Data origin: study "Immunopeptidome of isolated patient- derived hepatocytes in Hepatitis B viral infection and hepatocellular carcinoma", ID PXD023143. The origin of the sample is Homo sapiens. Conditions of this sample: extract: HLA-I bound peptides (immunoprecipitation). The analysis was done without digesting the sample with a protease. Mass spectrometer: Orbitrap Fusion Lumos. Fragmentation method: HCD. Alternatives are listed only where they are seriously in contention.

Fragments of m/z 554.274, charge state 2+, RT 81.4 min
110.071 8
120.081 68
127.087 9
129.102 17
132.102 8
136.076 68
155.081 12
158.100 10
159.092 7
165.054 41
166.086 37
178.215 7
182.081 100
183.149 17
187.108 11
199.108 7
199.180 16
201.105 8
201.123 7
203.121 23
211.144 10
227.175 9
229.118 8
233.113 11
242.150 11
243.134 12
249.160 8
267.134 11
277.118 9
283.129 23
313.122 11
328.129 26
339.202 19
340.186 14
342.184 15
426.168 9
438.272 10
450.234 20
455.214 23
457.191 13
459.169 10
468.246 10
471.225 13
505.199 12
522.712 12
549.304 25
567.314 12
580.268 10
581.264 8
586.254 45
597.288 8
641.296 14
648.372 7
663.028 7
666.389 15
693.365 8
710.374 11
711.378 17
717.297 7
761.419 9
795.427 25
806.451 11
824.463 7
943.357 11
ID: EPLQVVEMY
Certainty: confident
Formula: C50H78N10O16S
Monoisotopic mass: 1106.5318 Da
Share of listed intensity explained: 32%
Protein: Transmembrane protein 131 (TMEM131, Q92545)
Organism: Homo sapiens
Measured neutral mass: 1106.533 Da
Assignments: 182.08 = y1 +Y, 313.12 = y2 +M, 340.19 = b3 +EPL, 468.25 = b4 +Q, 567.31 = b5 +V, 666.39 = b6 +V, 795.43 = b7 +E, 450.23 = b4-H2O, 549.30 = b5-H2O, 648.37 = b6-H2O, 199.11 = a2, 339.20 = PLQ internal, 438.27 = PLQV internal, 136.08 = Y immonium